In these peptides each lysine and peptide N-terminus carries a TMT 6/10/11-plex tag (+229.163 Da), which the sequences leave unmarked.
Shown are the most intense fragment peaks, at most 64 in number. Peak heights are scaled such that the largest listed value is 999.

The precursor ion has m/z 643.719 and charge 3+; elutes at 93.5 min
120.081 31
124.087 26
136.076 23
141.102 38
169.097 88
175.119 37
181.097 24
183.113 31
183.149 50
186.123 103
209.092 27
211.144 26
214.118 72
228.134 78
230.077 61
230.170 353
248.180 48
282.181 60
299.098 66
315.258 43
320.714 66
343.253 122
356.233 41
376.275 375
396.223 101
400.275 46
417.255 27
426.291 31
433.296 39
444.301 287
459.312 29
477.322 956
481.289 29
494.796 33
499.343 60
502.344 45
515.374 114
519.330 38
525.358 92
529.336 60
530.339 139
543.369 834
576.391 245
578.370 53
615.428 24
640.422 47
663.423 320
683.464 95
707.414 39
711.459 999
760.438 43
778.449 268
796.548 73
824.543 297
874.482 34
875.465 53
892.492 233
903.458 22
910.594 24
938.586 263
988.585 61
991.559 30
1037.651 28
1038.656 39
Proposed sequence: LTVPAINVNDSVTK
Conf.: high, 99%
Mods: only the fixed ones; Monoisotopic mass: 1928.1348 Da; Share of listed intensity explained: 85%; Cleavages seen: 13 of 13; Protein match: Adenosylhomocysteinase-like 2 (AhcyL2, P50245); Location: 234-247; Precursor neutral mass: 1928.135 Da
Explained peaks:
141.102	int. PA-CO
169.097	int. PA
186.123	int. NV-CO
214.118	int. NV
228.134	int. IN
230.077	int. ND
230.170	intact tag
282.181	int. PAI
315.258	a1
343.253	b1
376.275	y1
396.223	int. PAIN
426.291	b2-H2O
444.301	b2
459.312	y2-H2O
477.322	y2
515.374	a3
525.358	b3-H2O
543.369	b3
576.391	y3
640.422	b4
663.423	y4
683.464	a5
711.459	b5
760.438	y5-H2O
778.449	y5
796.548	a6
824.543	b6
874.482	y6-H2O
875.465	y6-NH3
892.492	y6
910.594	a7
938.586	b7
991.559	y7
1037.651	b8

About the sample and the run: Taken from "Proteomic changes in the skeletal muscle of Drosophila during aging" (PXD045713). The specimen is from Drosophila melanogaster. Conditions of this sample: run type: fraction series; strain: w1118; material: thorax (skeletal muscle), male; mixed conditions: age 1 week and 8 weeks; fraction: 3. The digestion used trypsin. Instrument = Orbitrap Fusion; fragmentation = HCD.